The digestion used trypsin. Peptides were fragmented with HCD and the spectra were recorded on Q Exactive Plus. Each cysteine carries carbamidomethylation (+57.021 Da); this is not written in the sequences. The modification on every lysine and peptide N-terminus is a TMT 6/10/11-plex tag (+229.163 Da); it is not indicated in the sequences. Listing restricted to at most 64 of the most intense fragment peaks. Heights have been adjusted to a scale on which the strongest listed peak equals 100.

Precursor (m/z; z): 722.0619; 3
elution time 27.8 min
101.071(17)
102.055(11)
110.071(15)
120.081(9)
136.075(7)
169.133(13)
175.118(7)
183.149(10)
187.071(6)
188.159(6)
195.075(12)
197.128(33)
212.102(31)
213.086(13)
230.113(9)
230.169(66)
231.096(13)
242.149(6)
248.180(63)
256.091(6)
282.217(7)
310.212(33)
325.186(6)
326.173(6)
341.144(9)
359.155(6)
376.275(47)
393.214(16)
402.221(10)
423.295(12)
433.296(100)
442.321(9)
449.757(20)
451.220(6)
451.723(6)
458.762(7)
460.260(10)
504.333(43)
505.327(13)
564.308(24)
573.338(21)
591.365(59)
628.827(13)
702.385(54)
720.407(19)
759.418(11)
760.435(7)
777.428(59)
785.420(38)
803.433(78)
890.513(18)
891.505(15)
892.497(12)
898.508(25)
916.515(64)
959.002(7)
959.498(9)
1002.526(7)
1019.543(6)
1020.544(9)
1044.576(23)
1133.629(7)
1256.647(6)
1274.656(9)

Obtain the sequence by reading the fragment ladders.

Precursor at m/z 722.0619 and 3+, hence neutral mass 2163.164 Da.

Reading from the C-terminal end, the y series starts at water plus a proton (19.018):
y1 376.275: +357.257 = K(+229.16)
y2 433.296: +57.021 = G
y3 504.333: +71.037 = A
y4 591.365: +87.032 = S
y5 720.407: +129.042 = E
y6 777.428: +57.021 = G
y7 890.513: +113.085 = L/I
Subtract the last y ion from the whole peptide (MH+): 1273.66 = a gap that this step does not resolve

b ladder (N-terminus first), start = proton (1.007):
b2 460.260: +459.253 = perhaps E + T, or M + V, after taking off the terminal +229.16 (order unknown)
b3 573.338: +113.078 = L/I
b4 702.385: +129.047 = E
b5 803.433: +101.048 = T
b6 916.515: +113.082 = L/I
b7 1044.576: +128.061 = Q
b9 1274.656: +230.080 = perhaps E + T (order unknown)

Partial sequence: <gap 459.253>LETLQ<gap 230.080>LGESAGK. I and L are not distinguished.

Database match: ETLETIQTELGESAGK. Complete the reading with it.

459.253 Da is [TMT6plex]-ET, whose residues add up to 459.253.
230.080 Da is TE, whose residues add up to 230.090.
The whole peptide comes to 2163.168 Da, against 2163.164 measured.

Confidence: 99%
Assigned peaks: 433.296 y2, 803.433 b5, 230.169 tag ion, 916.515 b6, 591.365 y4, 777.428 y6, 702.385 b4, 376.275 y1, 504.333 y3, 785.420 b5-H2O, 212.102 QT-H2O internal, 898.508 b6-H2O, 1044.576 b7, 573.338 b3, 720.407 y5, 890.513 y7, 101.071 imm Q, 213.086 ET-H2O internal, 231.096 ET internal, 102.055 imm E, 759.418 y6-H2O, 460.260 b2, 341.144 QTE-H2O internal, 230.113 QT internal, 1274.656 b9, 1002.526 y8-NH3, 187.071 GE internal, 359.155 QTE internal, 242.149 IQ internal, 1256.647 b9-H2O